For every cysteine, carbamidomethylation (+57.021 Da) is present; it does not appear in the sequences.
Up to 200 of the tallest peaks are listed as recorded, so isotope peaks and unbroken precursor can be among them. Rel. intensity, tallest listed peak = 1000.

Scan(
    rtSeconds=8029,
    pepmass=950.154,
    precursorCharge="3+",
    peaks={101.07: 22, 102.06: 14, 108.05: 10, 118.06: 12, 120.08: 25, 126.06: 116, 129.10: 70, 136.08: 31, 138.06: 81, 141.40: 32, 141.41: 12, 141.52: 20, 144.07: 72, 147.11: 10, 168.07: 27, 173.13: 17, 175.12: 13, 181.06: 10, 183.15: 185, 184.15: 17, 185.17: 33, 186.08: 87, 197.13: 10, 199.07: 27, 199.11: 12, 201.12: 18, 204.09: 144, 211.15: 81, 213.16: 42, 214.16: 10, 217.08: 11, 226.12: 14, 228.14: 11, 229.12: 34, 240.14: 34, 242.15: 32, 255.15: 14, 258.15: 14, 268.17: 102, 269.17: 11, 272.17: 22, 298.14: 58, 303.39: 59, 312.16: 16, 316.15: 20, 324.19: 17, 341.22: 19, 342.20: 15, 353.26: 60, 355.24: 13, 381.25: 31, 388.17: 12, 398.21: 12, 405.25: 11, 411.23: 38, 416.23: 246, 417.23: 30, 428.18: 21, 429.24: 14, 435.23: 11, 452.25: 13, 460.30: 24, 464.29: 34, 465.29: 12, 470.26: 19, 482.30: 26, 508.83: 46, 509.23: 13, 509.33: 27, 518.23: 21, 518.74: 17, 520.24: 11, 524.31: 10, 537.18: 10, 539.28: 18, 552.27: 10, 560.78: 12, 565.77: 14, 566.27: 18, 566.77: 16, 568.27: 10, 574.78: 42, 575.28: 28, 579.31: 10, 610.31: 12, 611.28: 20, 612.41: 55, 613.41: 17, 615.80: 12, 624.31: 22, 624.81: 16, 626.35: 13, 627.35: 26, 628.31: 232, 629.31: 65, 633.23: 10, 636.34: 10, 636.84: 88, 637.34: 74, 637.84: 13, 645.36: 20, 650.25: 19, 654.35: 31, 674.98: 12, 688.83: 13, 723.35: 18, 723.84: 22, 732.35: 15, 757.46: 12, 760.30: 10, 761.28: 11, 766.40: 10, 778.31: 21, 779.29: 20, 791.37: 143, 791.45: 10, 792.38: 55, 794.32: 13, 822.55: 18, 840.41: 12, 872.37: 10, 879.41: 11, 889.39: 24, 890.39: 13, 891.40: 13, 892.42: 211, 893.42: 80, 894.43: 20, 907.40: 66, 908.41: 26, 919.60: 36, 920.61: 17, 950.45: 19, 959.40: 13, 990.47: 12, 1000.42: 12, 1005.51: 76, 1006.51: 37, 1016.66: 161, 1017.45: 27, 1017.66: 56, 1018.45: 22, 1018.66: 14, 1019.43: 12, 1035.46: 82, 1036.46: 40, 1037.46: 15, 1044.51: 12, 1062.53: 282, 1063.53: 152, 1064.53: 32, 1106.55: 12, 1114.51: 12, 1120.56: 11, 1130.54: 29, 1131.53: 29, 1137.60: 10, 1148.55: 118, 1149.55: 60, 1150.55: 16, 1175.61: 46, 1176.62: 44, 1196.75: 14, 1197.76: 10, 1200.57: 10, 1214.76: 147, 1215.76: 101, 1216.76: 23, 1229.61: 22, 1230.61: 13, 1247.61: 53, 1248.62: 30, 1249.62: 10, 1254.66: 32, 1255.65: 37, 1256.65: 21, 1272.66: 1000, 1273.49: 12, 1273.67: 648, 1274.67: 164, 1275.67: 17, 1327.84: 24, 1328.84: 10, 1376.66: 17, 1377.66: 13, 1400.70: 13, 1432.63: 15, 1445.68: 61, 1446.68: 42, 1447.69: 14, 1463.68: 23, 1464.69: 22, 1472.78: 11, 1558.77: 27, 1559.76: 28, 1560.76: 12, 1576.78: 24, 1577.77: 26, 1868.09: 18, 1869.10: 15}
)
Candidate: EKFDCNIQLVESIPIGLTYPDGSPR [99%]
Elemental formula: C126H198N32O41S | Monoisotopic mass: 2847.4113 Da | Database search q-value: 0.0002 | From protein: GM01519p (Pld3, Q9VIF2) | Taxon: Drosophila melanogaster | Measured neutral mass: 2847.440 Da | Order not fixed by the main ion series: E1-K2, F3-D4, C5-N6, P20-D21, G22-S23
Annotated peaks: Imm-Q 101.07, a1 102.06, Imm-F 120.08, Imm-Y 136.08, internal-SI-CO 173.13, y1 175.12, internal-IP-CO 183.15, internal-IP-CO 13C 184.15, internal-LV-CO 185.17, internal-ES-H2O 199.07, internal-SI 201.12, internal-IP 211.15, internal-LV 213.16, internal-IQ-CO 214.16, internal-ES 217.08, internal-NI 228.14, internal-VE 229.12, b2-H2O 240.14, internal-IQ 242.15, y2-NH3 255.15, b2 258.15, internal-PIG 268.17, internal-PIG 13C 269.17, y2 272.17, internal-VES-H2O 298.14, internal-VES 316.15, internal-LVE-H2O 324.19, internal-QLV 341.22, internal-LVE 342.20, internal-IQL 355.24, internal-IPIG 381.25, internal-CNI 388.17, y4-H2O 398.21, y4 416.23, y4 13C 417.23, internal-LVES 429.24, internal-GLTY 435.23, internal-QLVE 470.26, internal-PIGLT 482.30, b8-H2O 2+ 509.23, b8 2+ 518.23, b8 2+ 13C 518.74, b4 520.24, internal-FDCN 537.18, b9-H2O 2+ 565.77, b9-NH3 2+ 566.27, b9-NH3 2+ 13C 566.77, b9 2+ 574.78, b9 2+ 13C 575.28, y6-NH3 611.28, b10-NH3 2+ 615.80, b10 2+ 624.31, b10 2+ 13C 624.81, y6 628.31, y6 13C 629.31, y12 2+ 636.84, y12 2+ 13C 637.34, y12 2+ 13C2 637.84, internal-PIGLTY 645.36, b11 2+ 688.83, b12-H2O 2+ 723.35, b12-H2O 2+ 13C 723.84, b12 2+ 732.35, y7 791.37, y7 13C 792.38, b6 794.32, a7 879.41, b7-H2O 889.39, b7-H2O 13C 890.39, b7-H2O 13C2 891.40, y8 892.42, y8 13C 893.42, y8 13C2 894.43, b7 907.40, b7 13C 908.41, y9 1005.51, y9 13C 1006.51, b8-H2O 1017.45, b8 1035.46, b8 13C 1036.46, b8 13C2 1037.46, y10-H2O 1044.51, y10 1062.53, y10 13C 1063.53, y10 13C2 1064.53, a9 1120.56, b9-H2O 1130.54, b9 1148.55, b9 13C 1149.55, b9 13C2 1150.55, y11 1175.61, y11 13C 1176.62, b10-H2O 1229.61, b10-H2O 13C 1230.61, b10 1247.61, b10 13C 1248.62, b10 13C2 1249.62, y12-H2O 1254.66, y12-H2O 13C 1255.65, y12-H2O 13C2 1256.65, y12 1272.66, y12 13C 1273.67, y12 13C2 1274.67, y12 13C3 1275.67, b11 1376.66, b11 13C 1377.66, b12-H2O 1445.68, b12-H2O 13C 1446.68, b12-H2O 13C2 1447.69, b12 1463.68, b12 13C 1464.69, y14 1472.78, b13-H2O 1558.77, b13-NH3 1559.76, b13-NH3 13C 1560.76, b13 1576.78, b13 13C 1577.77

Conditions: The origin of the sample is Drosophila melanogaster. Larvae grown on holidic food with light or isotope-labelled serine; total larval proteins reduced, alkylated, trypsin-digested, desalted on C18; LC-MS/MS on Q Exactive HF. Digested with trypsin. Spectra were acquired by HCD fragmentation.